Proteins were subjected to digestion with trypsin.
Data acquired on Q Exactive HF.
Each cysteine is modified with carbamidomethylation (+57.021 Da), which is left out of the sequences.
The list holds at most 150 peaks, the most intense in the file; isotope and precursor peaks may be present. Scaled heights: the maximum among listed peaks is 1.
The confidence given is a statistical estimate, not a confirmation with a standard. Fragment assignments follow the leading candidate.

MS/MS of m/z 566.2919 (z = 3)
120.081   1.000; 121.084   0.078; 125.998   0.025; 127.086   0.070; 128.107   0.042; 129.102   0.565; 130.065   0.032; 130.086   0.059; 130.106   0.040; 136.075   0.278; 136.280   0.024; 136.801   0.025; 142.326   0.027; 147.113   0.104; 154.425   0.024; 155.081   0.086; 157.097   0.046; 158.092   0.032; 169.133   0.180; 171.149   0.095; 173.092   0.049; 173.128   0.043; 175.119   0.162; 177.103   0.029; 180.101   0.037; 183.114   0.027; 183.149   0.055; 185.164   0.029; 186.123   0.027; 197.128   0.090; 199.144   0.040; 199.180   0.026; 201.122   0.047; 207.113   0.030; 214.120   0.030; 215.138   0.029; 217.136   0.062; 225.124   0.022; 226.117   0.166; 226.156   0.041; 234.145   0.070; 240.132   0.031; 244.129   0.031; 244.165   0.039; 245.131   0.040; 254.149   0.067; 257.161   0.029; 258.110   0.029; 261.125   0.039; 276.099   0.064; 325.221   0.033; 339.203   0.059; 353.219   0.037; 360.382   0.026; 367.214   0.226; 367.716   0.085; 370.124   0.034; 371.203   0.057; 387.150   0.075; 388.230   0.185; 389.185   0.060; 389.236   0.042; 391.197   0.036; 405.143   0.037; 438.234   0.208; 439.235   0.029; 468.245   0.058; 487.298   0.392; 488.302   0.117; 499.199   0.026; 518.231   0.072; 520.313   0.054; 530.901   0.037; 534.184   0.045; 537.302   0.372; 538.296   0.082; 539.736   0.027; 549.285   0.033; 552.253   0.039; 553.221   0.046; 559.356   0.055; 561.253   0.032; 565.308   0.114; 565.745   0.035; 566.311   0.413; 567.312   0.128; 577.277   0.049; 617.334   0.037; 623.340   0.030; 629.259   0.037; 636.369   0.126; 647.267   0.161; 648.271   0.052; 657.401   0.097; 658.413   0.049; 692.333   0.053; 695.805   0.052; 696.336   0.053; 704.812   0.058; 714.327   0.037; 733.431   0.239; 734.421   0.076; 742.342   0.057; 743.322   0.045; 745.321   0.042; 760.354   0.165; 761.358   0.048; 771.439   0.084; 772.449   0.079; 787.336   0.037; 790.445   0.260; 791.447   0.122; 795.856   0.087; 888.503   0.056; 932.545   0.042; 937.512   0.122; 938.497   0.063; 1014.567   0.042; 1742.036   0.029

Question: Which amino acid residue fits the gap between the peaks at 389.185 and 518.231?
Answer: The residue mass of glutamate (E) is 129.043, which matches the gap of 129.046.

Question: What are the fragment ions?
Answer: 120.081 is imm(F); 121.084 is imm(F) isotope; 129.102 is y(1)-H2O; 130.086 is y(1)-NH3; 130.106 is y(1)-H2O isotope; 147.113 is y(1); 197.128 is b(2)-CH4SO; 234.145 is y(2); 254.149 is int(GPV); 261.125 is b(2); 353.219 is int(GPVV); 367.214 is y(7)(2+); 367.716 is y(7)(2+) isotope; 387.150 is int(QEE); 389.185 is b(3); 391.197 is int(VGFS); 405.143 is int(M[Oxidation]QE); 438.234 is y(4); 439.235 is y(4) isotope; 518.231 is b(4); 534.184 is int(M[Oxidation]QEE); 537.302 is y(5); 629.259 is b(5)-H2O; 636.369 is y(6); 647.267 is b(5); 648.271 is b(5) isotope; 742.342 is b(6)-H2O; 743.322 is b(6)-NH3; 760.354 is b(6); 761.358 is b(6) isotope; 790.445 is y(8); 791.447 is y(8) isotope; 937.512 is y(9)

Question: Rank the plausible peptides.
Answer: LM[Oxidation]QEEIFGPVVGFSK
ID confidence: very strong, 99%

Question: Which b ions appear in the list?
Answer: b2, b3, b4, b5 and b6.